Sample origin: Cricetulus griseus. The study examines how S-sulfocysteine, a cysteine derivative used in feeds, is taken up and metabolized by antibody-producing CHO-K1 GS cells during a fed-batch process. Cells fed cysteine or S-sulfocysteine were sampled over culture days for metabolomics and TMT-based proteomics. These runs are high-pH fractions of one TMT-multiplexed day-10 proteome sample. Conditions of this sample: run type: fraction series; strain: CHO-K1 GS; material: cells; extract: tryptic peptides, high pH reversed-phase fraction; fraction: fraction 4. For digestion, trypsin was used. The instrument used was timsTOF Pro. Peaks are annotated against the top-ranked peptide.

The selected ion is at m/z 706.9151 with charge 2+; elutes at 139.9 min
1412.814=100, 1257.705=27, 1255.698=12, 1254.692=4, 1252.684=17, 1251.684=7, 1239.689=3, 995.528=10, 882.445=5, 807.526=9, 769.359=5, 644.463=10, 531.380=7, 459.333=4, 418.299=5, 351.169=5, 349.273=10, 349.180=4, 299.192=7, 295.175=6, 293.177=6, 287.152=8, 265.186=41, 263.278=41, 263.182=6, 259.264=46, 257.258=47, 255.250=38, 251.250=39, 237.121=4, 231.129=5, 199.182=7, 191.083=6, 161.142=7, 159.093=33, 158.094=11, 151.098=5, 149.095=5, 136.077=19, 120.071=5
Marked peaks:
769.359 y6
882.445 y7
995.528 y8
418.299 b1
531.380 b2
644.463 b3
807.526 b4
158.094 y1-17
1412.814 parent
136.077 Imm-Y
159.093 Imm-W
Leading candidate: (+304.21)-LLIYWGSTR [99%]
PTMs: a TMTpro tag on the N-terminus; Elemental formula: C61[13C]7H106N14[15N]2O16; Monoisotopic mass: 1411.8148 Da; Error: +0.6 ppm; Backbone bonds with an ion: 4 of 8; Neutral mass: 1411.816 Da; Residues the ladder does not order: W5-R9